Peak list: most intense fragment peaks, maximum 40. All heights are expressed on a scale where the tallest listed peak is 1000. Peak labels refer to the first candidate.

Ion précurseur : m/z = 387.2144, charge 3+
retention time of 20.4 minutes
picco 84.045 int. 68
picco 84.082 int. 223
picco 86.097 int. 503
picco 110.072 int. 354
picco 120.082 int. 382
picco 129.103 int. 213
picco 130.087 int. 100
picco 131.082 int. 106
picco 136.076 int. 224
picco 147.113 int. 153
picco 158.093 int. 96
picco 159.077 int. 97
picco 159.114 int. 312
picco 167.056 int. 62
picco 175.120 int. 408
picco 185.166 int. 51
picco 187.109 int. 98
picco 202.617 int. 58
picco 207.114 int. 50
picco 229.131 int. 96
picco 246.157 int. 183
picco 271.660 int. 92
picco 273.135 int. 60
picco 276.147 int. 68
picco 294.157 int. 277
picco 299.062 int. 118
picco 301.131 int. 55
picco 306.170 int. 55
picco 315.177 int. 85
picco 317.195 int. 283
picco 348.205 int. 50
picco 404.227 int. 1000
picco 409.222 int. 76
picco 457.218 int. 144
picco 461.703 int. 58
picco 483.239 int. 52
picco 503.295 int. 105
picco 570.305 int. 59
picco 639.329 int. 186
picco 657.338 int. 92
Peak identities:
175.12	y1
246.16	y2
317.20	y3
404.23	y4
202.62	y4^2
503.30	y5
294.16	b3
457.22	b4
570.31	b5
657.34	b6
158.09	y1-17
229.13	y2-17
276.15	b3-18
639.33	b6-18
129.10	a2
131.08	internal SA-28
159.08	internal SA
159.11	internal SV-28
187.11	internal SV
273.14	internal HY-28
301.13	internal HY
86.10	imm(L/I)
110.07	imm(H)
136.08	imm(Y)
Plausible peptides:
1. GVHYISVSAAR | 99%
Calculated monoisotopic mass: 1158.6146 Da | Precursor mass error: +5.9 ppm | Matched intensity: 75% | Protein: Dystroglycan 1 (DAG1, A0A9L0RPA3) | Residues: 143-153 | Order not shown by the fragments: G1-H3

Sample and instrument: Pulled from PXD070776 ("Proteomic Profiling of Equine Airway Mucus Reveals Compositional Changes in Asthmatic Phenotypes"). Source organism: Equus caballus. The sample: material: airway mucus from bronchoalveolar lavage fluid; extract: Alcian Blue precipitated mucus pellet, FASP tryptic digest. The digest was prepared with trypsin. Instrument and fragmentation method: Q Exactive HF, HCD.